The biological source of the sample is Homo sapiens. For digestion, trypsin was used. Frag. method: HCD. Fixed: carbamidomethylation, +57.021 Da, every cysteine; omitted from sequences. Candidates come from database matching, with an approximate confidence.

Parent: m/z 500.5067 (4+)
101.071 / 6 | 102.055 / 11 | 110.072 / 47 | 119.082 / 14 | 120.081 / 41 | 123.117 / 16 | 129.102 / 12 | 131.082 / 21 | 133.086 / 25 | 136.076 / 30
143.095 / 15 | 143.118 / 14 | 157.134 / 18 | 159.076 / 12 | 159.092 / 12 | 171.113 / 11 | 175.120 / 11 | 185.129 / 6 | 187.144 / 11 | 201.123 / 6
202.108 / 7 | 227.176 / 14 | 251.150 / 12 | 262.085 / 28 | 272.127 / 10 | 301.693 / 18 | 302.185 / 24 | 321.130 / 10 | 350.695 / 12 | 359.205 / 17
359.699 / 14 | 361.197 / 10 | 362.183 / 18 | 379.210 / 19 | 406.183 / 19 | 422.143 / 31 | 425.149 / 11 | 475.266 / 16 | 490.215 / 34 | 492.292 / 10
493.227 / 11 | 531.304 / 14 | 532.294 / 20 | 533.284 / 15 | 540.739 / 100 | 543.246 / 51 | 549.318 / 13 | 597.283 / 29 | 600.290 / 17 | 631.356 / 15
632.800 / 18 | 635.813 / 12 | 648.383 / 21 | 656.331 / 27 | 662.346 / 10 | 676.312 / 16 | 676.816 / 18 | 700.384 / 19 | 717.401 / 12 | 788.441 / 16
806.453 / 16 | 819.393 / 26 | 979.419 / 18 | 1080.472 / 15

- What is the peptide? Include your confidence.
  QLHLGVSAITCYLHACR (very high)

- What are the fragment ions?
  a(1)	101.07
Imm-H	110.07
int SA-CO	131.08
Imm-Y	136.08
int LG-CO	143.12
int AI-CO	157.13
int SA	159.08
int LG	171.11
y(1)	175.12
int AI	185.13
int LH	251.15
int TC	262.09
y(4)²⁺	272.13
b(7)-H2O²⁺	359.21
b(7)-NH3²⁺	359.70
b(3)-H2O	361.20
b(3)-NH3	362.18
b(3)	379.21
y(3)	406.18
int TCY	425.15
b(4)-NH3	475.27
y(7)²⁺	490.22
b(4)	492.29
b(5)-H2O	531.30
b(5)-NH3	532.29
y(8)²⁺	540.74
y(4)	543.25
b(5)	549.32
y(9)²⁺	597.28
b(6)-NH3	631.36
y(10)²⁺	632.80
b(6)	648.38
y(5)	656.33
y(11)²⁺	676.31
y(11)²⁺ iso1	676.82
b(7)-H2O	717.40
b(8)-H2O	788.44
b(8)	806.45
y(6)	819.39
y(7)	979.42
y(8)	1080.47

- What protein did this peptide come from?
  Transformation/transcription domain-associated protein (TRRAP, Q9Y4A5), residues 3172 to 3188.

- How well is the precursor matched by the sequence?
  A theoretical m/z of 500.5055 puts the error at +2.5 ppm.

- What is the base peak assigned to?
  The annotation at m/z 540.739 is y(8)²⁺, which stands for the last 8 residues (TCYLHACR), charge 2+.